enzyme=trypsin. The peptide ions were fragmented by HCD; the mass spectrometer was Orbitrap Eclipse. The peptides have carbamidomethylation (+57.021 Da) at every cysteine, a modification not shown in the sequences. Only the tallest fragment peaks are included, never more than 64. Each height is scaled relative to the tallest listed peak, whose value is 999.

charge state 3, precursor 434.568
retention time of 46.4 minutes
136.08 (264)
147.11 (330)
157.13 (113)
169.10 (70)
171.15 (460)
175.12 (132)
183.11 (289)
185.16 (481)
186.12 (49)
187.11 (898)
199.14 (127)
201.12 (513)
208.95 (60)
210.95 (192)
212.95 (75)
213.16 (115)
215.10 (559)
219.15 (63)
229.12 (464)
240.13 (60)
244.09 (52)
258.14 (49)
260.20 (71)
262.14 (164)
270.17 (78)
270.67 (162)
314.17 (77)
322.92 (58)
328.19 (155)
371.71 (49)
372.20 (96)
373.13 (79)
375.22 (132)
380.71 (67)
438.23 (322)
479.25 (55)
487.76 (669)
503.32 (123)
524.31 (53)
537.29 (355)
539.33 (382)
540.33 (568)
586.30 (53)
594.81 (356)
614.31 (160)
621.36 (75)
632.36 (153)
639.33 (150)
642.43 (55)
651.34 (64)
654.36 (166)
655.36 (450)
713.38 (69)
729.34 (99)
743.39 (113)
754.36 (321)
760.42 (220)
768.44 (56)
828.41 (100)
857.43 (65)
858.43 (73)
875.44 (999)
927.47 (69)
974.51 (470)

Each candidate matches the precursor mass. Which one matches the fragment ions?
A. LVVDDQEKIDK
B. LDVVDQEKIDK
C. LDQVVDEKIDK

Option B. Number of matched b and y ions: 12 for A, 16 for B and 9 for C.

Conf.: confident, 99%
Ions assigned: 147.11 y1; 262.14 y2; 375.22 y3; 503.32 y4; 632.36 y5; 760.42 y6; 380.71 y6^2; 875.44 y7; 438.23 y7^2; 974.51 y8; 487.76 y8^2; 537.29 y9^2; 594.81 y10^2; 229.12 b2; 328.19 b3; 927.47 b8; 743.39 y6-17; 371.71 y6-18^2; 372.20 y6-17^2; 857.43 y7-18; 479.25 y8-17^2; 201.12 a2; 171.15 internal VV-28; 187.11 internal DV-28; 199.14 internal VV; 215.10 internal DV; 240.13 internal EK-18; 244.09 internal DQ; 258.14 internal EK; 314.17 internal DVV; 373.13 internal DQE